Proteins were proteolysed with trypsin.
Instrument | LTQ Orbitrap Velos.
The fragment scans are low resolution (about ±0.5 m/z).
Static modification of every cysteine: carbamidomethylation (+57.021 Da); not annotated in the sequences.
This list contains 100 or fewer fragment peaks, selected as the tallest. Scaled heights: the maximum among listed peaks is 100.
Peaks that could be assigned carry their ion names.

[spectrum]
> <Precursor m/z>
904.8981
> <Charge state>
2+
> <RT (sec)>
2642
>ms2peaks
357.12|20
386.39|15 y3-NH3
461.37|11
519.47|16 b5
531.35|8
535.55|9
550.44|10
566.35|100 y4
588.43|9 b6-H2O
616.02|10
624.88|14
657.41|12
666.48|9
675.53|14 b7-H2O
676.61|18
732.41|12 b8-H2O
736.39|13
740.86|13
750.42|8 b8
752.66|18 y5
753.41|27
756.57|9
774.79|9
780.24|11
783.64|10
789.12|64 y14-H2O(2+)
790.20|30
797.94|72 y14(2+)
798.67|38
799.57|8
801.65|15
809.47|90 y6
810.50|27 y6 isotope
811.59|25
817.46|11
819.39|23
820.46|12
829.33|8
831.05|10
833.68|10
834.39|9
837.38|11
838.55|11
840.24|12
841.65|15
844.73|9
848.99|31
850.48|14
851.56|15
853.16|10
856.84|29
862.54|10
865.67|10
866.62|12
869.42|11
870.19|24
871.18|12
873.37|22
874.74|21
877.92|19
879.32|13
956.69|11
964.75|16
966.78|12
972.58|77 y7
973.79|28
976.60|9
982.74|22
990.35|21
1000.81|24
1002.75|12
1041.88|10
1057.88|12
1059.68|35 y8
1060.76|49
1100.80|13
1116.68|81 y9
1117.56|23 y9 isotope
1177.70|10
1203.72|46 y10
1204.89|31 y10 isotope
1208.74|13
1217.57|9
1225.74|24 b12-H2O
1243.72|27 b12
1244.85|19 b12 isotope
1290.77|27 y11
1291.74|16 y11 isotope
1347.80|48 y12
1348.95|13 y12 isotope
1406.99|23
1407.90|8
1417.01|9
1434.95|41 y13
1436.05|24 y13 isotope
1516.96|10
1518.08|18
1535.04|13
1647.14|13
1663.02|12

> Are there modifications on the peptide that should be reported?
No, there is none to report.

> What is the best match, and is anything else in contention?
ITCSGSSGSYGWYQQK
Reliability: very high